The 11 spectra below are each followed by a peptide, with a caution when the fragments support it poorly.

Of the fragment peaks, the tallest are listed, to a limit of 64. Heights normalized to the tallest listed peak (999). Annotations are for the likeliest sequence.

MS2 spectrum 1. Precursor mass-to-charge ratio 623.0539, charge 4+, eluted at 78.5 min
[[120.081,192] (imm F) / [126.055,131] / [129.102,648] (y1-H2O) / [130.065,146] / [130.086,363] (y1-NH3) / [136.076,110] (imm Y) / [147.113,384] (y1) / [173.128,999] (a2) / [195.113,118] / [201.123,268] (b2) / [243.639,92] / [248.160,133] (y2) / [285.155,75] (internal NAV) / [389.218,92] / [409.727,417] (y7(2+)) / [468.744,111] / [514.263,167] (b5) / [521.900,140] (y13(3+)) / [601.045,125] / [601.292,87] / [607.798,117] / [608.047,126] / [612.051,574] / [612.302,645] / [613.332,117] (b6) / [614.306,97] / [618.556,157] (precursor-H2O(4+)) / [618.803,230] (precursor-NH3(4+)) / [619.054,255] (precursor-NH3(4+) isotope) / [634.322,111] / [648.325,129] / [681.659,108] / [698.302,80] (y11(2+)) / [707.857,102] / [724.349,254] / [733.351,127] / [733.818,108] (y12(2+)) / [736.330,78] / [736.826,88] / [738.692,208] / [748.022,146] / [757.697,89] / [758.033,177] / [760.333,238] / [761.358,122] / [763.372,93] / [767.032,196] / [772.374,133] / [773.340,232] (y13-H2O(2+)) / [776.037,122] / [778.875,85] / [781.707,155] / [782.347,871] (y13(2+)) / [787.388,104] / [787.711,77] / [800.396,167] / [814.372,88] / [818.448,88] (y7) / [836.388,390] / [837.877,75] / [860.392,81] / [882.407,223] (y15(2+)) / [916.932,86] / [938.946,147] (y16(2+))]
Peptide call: TVQNAVITVPAYFNDSQRQATK + a calcium ion in place of two protons (+37.947 Da) (site open)
Probability: 40%
Other contenders: anything else 60%

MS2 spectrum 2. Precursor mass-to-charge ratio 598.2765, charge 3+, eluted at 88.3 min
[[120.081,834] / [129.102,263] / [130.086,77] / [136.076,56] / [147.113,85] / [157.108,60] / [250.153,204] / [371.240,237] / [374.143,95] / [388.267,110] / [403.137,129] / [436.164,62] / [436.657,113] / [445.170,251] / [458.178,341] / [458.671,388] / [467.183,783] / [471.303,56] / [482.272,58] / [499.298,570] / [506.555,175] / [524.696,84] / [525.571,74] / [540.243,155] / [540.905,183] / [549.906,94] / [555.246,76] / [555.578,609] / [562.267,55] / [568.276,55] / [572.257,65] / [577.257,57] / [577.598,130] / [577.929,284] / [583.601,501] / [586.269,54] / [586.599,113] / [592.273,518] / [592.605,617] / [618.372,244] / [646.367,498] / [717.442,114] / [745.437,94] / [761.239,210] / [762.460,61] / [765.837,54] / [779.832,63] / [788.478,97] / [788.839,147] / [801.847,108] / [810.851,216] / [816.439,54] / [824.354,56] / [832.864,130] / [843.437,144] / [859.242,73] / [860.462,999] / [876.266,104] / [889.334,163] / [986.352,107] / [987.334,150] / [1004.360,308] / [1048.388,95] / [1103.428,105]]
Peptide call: no reliable match

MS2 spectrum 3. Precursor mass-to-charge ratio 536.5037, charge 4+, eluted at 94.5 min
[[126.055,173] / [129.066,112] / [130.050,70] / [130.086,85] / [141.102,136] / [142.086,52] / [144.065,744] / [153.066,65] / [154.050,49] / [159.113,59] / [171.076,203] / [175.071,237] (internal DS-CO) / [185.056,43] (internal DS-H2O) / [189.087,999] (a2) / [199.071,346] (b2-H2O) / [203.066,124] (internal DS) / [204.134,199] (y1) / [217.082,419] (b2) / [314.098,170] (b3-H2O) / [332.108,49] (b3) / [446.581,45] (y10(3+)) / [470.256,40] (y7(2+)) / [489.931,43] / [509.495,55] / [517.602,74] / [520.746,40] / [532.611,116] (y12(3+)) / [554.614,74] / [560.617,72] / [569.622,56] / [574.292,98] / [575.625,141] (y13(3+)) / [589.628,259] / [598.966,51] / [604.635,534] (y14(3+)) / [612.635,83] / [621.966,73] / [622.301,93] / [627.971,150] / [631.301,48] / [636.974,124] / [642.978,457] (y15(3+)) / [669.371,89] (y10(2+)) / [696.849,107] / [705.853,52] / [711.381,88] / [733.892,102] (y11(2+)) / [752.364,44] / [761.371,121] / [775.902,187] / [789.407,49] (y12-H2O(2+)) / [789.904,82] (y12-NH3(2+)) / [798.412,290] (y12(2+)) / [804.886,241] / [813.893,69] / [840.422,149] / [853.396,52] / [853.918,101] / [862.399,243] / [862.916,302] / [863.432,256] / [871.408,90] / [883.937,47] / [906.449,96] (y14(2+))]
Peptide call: DTDSEEEIREAFRVFDK[Carbamidomethyl]
Probability: 30%
Other contenders: DTDSEEEIREAFRVFD[Carbamidomethyl]K 5%; anything else 65%
Too few site-determining ions to place the modification firmly.

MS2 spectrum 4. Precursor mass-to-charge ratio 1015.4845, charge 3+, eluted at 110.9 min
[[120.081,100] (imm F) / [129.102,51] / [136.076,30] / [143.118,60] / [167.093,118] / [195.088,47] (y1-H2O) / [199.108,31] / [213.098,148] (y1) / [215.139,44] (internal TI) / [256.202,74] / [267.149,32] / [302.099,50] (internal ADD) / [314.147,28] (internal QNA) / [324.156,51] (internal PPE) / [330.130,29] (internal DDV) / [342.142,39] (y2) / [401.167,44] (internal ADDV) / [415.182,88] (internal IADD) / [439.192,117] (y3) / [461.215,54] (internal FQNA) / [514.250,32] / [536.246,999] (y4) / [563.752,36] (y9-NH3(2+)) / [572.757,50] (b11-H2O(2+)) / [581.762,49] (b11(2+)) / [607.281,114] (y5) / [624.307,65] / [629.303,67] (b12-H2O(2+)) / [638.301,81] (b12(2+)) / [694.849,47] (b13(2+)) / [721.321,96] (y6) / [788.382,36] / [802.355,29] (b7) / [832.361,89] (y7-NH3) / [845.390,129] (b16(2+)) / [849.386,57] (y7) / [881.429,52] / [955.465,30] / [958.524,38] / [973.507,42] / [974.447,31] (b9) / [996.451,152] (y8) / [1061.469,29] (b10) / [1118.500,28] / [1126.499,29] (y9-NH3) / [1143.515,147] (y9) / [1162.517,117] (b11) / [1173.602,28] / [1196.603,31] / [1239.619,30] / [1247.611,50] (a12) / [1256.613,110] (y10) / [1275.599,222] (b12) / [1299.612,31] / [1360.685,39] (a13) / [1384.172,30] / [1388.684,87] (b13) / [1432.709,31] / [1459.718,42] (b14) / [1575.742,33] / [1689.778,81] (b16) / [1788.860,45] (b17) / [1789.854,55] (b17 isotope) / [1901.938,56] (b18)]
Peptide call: MDDGQVRTASTIIADDVIFFQNAPPEH[Carbamidomethyl]
Probability: 75%
Other contenders: anything else 25%

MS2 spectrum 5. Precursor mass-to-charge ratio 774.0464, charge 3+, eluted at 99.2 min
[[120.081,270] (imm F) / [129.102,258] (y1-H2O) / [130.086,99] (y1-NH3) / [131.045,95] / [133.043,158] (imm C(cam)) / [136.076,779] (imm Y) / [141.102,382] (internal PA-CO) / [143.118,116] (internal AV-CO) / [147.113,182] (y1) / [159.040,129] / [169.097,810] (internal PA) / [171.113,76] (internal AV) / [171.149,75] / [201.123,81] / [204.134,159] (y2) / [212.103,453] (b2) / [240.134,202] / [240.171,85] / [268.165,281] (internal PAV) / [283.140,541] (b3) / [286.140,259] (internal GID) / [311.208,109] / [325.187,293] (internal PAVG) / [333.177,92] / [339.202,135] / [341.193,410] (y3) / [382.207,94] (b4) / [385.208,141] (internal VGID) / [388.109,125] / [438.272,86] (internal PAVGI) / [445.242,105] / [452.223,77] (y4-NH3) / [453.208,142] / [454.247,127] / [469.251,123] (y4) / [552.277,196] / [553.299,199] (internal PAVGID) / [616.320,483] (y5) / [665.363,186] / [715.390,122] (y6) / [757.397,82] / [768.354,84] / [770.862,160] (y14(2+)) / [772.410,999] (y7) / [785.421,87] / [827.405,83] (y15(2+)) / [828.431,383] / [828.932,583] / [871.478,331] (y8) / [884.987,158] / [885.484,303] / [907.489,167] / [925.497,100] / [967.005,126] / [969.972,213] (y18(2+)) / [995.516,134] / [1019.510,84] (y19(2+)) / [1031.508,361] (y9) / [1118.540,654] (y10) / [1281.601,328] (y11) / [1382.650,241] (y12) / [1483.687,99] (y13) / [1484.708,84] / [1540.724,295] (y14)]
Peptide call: [Carbamyl]-APAVGIDLGTTYSC[Carbamidomethyl]VGVFQHGK
Probability: 80%
Other contenders: anything else 20%

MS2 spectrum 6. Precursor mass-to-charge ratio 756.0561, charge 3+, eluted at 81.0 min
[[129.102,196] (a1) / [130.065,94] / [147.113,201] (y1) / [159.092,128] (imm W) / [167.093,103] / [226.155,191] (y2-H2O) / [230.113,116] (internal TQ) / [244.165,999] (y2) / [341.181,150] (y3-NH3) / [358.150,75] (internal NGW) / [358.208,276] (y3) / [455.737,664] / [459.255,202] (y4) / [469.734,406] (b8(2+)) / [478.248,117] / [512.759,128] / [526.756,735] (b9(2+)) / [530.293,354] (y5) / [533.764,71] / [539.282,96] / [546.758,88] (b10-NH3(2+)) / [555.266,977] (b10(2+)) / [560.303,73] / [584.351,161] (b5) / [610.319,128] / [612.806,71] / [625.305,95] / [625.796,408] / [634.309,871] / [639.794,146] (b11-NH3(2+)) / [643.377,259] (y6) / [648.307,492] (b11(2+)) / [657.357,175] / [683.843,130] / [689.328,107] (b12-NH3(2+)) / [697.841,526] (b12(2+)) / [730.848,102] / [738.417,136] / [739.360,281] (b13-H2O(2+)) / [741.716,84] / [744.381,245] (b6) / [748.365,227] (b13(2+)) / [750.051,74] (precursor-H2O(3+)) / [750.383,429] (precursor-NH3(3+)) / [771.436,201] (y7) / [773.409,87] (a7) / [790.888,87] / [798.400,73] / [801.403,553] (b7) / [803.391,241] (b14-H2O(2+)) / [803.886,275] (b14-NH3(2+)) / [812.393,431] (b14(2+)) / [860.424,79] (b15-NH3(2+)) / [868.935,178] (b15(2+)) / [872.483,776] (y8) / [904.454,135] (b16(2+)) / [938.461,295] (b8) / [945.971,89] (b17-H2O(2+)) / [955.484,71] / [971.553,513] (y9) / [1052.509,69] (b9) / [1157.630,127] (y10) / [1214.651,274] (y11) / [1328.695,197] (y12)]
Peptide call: [Carbamyl]-LRGTLC[Carbamidomethyl]GHNGWVTQIATNPK
Probability: 40%
Other contenders: anything else 60%

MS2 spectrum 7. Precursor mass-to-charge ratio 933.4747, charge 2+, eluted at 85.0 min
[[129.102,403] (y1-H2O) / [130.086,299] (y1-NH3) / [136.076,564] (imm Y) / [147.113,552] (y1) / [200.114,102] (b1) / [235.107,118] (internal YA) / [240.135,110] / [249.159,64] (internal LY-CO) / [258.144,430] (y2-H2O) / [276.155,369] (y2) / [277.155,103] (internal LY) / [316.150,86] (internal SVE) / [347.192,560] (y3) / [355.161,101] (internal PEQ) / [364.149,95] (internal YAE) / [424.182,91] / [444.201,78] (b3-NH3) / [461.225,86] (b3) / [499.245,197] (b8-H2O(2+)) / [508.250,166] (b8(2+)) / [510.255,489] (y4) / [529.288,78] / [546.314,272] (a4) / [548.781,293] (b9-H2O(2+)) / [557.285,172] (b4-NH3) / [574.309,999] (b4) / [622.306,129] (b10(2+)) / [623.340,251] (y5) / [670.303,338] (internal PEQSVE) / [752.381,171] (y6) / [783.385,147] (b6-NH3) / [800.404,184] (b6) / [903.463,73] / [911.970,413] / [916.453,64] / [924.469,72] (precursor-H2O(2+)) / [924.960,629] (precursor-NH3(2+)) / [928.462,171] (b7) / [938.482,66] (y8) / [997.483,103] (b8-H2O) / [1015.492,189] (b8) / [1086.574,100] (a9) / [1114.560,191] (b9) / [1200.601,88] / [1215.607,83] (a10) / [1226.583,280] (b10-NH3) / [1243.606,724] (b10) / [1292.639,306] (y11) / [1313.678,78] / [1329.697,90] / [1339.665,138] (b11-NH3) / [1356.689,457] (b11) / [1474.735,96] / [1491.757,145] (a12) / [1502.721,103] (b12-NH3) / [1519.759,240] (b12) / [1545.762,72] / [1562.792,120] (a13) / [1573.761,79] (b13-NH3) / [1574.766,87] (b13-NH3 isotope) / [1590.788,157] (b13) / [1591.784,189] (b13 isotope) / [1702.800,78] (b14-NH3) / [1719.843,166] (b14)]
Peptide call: [Carbamyl]-RFNIPEQSVELYAEK
Probability: 50%
Other contenders: anything else 50%

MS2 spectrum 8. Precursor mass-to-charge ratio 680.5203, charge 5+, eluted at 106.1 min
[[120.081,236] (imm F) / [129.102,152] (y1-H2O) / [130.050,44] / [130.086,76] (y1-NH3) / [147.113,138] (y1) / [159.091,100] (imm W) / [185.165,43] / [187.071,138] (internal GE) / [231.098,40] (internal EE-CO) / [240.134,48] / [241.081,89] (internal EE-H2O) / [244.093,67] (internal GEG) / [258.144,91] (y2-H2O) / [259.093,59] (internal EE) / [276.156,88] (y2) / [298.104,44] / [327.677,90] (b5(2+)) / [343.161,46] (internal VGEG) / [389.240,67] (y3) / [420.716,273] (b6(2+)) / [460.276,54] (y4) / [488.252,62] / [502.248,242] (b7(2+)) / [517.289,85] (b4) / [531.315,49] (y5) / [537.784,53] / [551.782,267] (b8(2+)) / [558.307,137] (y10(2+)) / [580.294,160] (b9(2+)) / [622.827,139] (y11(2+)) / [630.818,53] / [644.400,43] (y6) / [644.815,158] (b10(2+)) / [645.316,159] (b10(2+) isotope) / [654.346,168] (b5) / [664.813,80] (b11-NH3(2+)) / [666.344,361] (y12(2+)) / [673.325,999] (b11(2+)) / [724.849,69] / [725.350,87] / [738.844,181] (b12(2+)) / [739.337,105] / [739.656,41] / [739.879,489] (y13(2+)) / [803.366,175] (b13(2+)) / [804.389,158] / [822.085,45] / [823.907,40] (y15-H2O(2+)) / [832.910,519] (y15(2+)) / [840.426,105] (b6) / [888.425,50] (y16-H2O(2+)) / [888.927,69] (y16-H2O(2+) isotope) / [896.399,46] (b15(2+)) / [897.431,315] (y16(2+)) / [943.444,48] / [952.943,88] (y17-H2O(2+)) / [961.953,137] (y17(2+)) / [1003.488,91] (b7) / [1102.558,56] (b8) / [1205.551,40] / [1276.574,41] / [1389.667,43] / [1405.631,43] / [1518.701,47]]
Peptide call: [Carbamyl]-RAFVHWYVGEGMEEGEFSEAREDLAALEK
Probability: 85%
Other contenders: anything else 15%
PTMs: carbamylation on the N-terminus
Explained intensity: 87%
Bonds covered: 22 of 28
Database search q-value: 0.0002
Order taken from the database: R1-V4, A20-D23

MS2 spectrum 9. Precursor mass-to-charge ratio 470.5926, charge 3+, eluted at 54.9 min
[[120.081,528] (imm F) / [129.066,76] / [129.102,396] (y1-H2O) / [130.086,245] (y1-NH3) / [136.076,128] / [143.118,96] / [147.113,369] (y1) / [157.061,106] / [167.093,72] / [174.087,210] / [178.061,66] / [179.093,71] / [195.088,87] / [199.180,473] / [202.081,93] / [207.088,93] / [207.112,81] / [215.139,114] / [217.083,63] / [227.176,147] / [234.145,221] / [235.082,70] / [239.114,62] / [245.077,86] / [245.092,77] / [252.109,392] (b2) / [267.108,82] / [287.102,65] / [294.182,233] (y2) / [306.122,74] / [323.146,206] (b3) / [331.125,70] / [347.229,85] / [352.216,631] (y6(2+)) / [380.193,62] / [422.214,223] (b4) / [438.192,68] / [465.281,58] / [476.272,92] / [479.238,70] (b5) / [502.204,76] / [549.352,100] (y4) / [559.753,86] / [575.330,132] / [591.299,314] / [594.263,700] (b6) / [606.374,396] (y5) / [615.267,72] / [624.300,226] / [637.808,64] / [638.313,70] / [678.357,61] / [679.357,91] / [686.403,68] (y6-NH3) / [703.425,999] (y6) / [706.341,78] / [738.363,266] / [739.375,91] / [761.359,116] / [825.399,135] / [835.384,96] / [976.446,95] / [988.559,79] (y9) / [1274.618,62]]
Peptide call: [Carbamidomethyl]-GHAVGDIPGVRFK
Probability: 55%
Other contenders: GH[Carbamidomethyl]AVGDIPGVRFK 15%; anything else 30%
Too few site-determining ions to place the modification firmly.

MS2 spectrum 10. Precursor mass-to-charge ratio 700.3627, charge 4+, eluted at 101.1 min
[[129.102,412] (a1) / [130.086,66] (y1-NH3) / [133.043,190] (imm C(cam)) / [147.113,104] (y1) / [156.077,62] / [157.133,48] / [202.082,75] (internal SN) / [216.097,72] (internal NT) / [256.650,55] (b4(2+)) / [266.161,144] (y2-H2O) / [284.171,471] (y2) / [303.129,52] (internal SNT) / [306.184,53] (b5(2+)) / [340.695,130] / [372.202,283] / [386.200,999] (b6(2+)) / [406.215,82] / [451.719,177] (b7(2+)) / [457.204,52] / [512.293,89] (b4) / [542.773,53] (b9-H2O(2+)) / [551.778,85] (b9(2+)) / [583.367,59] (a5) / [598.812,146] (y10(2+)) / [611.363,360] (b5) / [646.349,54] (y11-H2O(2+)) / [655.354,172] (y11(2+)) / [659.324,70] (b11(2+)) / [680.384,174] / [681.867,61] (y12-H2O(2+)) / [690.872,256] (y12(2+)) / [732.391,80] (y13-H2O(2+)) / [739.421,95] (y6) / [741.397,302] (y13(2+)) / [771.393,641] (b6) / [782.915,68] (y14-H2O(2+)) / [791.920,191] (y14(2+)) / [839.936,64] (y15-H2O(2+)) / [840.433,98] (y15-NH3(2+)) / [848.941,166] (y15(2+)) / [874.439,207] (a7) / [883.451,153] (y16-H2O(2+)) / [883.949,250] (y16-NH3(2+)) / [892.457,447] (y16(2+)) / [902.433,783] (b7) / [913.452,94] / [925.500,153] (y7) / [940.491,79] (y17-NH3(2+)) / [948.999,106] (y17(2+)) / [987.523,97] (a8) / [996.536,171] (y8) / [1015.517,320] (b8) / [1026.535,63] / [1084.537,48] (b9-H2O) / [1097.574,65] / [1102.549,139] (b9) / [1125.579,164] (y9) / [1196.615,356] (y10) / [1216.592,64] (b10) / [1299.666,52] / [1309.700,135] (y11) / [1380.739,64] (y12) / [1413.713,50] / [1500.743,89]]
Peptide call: [Carbamidomethyl]-VQRAVC[Carbamidomethyl]MLSNTTAIAEAWARLDHK
Probability: 70%
Other contenders: anything else 30%

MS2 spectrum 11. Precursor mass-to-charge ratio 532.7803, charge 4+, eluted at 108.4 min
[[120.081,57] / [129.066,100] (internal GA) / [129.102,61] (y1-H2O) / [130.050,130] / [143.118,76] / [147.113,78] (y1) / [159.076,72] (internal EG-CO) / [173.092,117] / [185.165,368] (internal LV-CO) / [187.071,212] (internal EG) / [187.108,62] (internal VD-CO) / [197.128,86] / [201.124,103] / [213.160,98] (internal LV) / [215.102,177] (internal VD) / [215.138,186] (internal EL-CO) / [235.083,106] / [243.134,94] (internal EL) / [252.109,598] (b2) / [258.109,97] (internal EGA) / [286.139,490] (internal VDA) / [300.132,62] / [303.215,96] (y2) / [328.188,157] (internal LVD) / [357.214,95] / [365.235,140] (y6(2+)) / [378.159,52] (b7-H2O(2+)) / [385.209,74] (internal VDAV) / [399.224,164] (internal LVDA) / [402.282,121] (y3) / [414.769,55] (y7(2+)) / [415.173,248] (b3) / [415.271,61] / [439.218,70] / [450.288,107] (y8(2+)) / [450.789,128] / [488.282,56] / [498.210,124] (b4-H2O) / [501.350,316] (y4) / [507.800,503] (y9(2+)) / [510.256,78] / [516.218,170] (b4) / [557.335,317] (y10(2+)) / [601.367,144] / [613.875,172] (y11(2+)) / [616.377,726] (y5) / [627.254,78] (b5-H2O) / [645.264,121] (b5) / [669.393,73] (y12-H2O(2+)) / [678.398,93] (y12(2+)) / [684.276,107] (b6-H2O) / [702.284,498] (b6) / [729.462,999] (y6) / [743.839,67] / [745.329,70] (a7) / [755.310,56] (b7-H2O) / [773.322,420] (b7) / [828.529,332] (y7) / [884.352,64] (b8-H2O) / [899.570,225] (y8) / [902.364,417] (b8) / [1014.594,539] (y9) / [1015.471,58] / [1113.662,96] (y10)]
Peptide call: [Carbamidomethyl]-GHYTEGAELVDAVLDVVRK
Probability: 55%
Other contenders: GH[Carbamidomethyl]YTEGAELVDAVLDVVRK 20%; anything else 25%
Too few site-determining ions to place the modification firmly.

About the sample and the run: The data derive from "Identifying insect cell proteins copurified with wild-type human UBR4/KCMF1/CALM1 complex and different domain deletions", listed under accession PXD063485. Sample: Trichoplusia ni. Sample details: strain: High Five cells; material: purified recombinant human UBR4/KCMF1/CALM1 complex with copurified insect proteins; extract: HisTrap affinity and size-exclusion purification. The proteins were cleaved with trypsin. Measured on Orbitrap Exploris 480 (HCD).